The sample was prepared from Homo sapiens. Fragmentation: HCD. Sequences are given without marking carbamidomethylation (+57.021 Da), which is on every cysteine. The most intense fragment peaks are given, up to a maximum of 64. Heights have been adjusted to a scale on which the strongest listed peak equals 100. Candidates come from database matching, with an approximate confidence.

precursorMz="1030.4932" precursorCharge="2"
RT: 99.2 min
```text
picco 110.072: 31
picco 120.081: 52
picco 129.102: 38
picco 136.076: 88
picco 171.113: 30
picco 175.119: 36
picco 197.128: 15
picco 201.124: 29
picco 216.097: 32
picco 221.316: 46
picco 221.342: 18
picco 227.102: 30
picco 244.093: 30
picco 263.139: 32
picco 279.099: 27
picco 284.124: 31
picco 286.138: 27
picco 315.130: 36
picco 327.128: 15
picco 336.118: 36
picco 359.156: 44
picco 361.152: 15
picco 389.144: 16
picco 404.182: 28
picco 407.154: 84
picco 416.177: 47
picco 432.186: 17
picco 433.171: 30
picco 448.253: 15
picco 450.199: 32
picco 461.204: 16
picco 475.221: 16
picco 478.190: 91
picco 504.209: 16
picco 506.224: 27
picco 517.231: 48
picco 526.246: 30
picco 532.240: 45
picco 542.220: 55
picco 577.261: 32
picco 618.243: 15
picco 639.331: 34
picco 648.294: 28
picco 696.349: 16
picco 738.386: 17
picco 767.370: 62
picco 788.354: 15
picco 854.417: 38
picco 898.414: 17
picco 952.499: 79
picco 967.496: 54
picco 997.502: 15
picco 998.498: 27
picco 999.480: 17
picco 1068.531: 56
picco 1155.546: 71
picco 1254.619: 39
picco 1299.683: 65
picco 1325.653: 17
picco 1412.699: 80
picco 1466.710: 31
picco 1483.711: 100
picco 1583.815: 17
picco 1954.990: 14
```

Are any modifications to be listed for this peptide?
None.

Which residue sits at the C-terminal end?
N (asparagine).

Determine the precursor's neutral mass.
2058.972 Da [(m/z − 1.00728) × 2].

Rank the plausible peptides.
AGYDAVASAVSGLMHITGPEN 0.99

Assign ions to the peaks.
mz,ion
110.072,imm H
136.076,imm Y
171.113,int(AV)
227.102,int(PE)
244.093,y2-18
279.099,int(YD)
284.124,int(GPE)
286.138,int(DAV)
336.118,int(GYD)
359.156,y3
389.144,b4-18
407.154,b4
416.177,y4
450.199,a5
478.190,b5
517.231,y5
526.246,y10-17^2+
577.261,b6
648.294,b7
767.370,y7
788.354,b9-18
898.414,y8
1068.531,y10
1155.546,y11
1254.619,y12
1325.653,y13
1412.699,y14
1466.710,y15-17
1483.711,y15

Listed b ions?
b4, b5, b6 and b7.